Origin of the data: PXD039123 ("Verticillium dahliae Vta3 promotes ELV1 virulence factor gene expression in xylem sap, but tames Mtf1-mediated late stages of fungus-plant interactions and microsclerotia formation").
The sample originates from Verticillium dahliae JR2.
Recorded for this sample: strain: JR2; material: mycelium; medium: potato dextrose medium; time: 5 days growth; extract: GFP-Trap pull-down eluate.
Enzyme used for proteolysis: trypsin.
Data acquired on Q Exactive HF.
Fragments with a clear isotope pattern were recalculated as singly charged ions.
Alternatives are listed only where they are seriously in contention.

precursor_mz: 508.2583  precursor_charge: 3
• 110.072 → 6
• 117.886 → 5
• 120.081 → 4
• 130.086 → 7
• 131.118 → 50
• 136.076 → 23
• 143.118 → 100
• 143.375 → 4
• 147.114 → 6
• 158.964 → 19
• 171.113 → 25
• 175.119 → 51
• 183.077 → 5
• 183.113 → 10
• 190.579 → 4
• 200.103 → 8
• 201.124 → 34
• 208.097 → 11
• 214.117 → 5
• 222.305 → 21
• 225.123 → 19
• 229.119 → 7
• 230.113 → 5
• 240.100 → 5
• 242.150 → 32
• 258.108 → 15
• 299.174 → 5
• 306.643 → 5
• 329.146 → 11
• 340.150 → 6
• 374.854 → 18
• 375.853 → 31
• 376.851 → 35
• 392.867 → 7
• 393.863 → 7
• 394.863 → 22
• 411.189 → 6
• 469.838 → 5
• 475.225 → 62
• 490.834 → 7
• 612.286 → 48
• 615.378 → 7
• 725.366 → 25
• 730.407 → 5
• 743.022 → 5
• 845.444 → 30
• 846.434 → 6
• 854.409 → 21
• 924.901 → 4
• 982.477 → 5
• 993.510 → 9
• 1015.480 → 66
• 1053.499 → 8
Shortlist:
* LQEVAQELHGNER (prob. 0.99)
Formula: C63H103N21O23; Bonds covered: 8 of 12; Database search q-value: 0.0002; Protein match: RFX-type winged-helix domain-containing protein (BJF96_g1402, A0A2J8E2X3); Position in protein: 170-182; Residues the ladder does not order: L1-Q2, E3-V4, G10-E12
Peaks accounted for: 110.07 -> H immonium; 175.12 -> y1+; 225.12 -> b2-NH3+; 242.15 -> b2+; 306.64 -> y5++; 329.15 -> AQE internal; 475.23 -> y4+; 612.29 -> y5+; 725.37 -> y6+; 854.41 -> y7+; 982.48 -> y8+; 1053.50 -> y9+